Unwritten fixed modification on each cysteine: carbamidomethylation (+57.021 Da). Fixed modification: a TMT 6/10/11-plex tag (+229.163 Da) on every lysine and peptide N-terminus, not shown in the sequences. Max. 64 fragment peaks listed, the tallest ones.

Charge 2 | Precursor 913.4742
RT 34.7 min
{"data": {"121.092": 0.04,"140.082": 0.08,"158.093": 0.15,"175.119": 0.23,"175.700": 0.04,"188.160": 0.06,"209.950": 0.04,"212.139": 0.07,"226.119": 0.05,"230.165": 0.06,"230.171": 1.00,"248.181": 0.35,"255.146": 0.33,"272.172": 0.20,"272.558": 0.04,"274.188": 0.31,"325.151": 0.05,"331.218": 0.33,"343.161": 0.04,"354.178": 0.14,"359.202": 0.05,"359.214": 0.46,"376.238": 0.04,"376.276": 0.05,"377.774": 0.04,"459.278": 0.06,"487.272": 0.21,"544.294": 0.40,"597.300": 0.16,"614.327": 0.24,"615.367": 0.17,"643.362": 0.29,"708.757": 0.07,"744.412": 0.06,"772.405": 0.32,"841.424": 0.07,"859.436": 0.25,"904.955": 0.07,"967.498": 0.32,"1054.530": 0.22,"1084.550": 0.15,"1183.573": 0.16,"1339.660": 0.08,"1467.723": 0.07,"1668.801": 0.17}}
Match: EQGVESPGAQPASSPR
Probability: 90%
Modifications: only the fixed ones
Calculated monoisotopic mass: 1824.9169 Da
Share of listed intensity explained: 80%
Cleavages seen: 11 of 15
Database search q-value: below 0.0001
Stretches of unproven order: P7-A9, P11-S13
Peak labels:
| m/z | ion |
|---|---|
| 175.119 | y(1) |
| 272.172 | y(2) |
| 359.202 | y(3) |
| 614.327 | y(6) |
| 967.498 | y(10) |
| 1054.530 | y(11) |
| 1183.573 | y(12) |
| 1339.660 | y(14) |
| 359.214 | b(1) |
| 487.272 | b(2) |
| 544.294 | b(3) |
| 643.362 | b(4) |
| 772.405 | b(5) |
| 859.436 | b(6) |
| 1084.550 | b(9) |
| 1467.723 | b(13) |
| 158.093 | y(1)-NH3 |
| 255.146 | y(2)-NH3 |
| 597.300 | y(6)-NH3 |
| 841.424 | b(6)-H2O |
| 331.218 | a(1) |
| 459.278 | a(2) |
| 615.367 | a(4) |
| 744.412 | a(5) |
| 904.955 | precursor-NH3++ |
| 226.119 | int QP |
| 343.161 | int PASS |
| 354.178 | int PGAQ |
| 230.171 | cleaved tag |

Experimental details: The origin of the sample is Mus musculus. Liver lysed in urea/CHAPS buffer, desalted, TMT-10-plex labelled; nano-UPLC (C18, 150 min gradient) on Q Exactive HF; search against mouse UniProt in ProteomeDiscoverer 2.2. Cleavage enzyme: trypsin. The mass spectrometer used for acquisition was Q Exactive HF.